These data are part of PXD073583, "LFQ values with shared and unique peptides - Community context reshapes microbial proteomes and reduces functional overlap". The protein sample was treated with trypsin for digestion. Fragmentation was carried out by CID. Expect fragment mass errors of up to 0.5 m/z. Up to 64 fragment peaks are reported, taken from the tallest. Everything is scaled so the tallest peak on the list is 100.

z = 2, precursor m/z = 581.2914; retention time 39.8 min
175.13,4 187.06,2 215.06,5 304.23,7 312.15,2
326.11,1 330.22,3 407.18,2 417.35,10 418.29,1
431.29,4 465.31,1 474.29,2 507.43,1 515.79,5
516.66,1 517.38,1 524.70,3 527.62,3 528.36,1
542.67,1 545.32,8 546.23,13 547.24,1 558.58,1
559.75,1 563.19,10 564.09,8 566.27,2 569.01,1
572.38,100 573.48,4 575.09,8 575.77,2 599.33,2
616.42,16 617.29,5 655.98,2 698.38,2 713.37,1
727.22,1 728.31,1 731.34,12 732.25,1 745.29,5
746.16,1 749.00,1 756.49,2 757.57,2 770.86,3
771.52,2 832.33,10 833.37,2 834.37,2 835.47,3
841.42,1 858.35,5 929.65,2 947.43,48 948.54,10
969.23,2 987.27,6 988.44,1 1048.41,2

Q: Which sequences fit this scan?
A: LTDTDAQLER
Probability: 99%
Could also be: none

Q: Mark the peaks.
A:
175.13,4[y1] 187.06,2[n/a] 215.06,5[b2] 304.23,7[y2] 312.15,2[b3-H2O]
326.11,1[n/a] 330.22,3[b3] 407.18,2[n/a] 417.35,10[y3] 418.29,1[y3 M+1]
431.29,4[b4] 465.31,1[n/a] 474.29,2[y8++] 507.43,1[n/a] 515.79,5[y9-H2O++]
516.66,1[n/a] 517.38,1[n/a] 524.70,3[y9++] 527.62,3[n/a] 528.36,1[n/a]
542.67,1[n/a] 545.32,8[y4] 546.23,13[b5] 547.24,1[b5 M+1] 558.58,1[n/a]
559.75,1[n/a] 563.19,10[n/a] 564.09,8[n/a] 566.27,2[n/a] 569.01,1[n/a]
572.38,100[precursor-H2O++] 573.48,4[n/a] 575.09,8[n/a] 575.77,2[n/a] 599.33,2[n/a]
616.42,16[y5] 617.29,5[n/a] 655.98,2[n/a] 698.38,2[n/a] 713.37,1[n/a]
727.22,1[n/a] 728.31,1[n/a] 731.34,12[y6] 732.25,1[y6 M+1] 745.29,5[b7]
746.16,1[b7 M+1] 749.00,1[n/a] 756.49,2[n/a] 757.57,2[n/a] 770.86,3[n/a]
771.52,2[n/a] 832.33,10[y7] 833.37,2[y7 M+1] 834.37,2[n/a] 835.47,3[n/a]
841.42,1[n/a] 858.35,5[b8] 929.65,2[n/a] 947.43,48[y8] 948.54,10[y8 M+1]
969.23,2[n/a] 987.27,6[b9] 988.44,1[b9 M+1] 1048.41,2[y9]

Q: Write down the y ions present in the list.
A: y1, y2, y3, y4, y5, y6, y7, y8 and y9.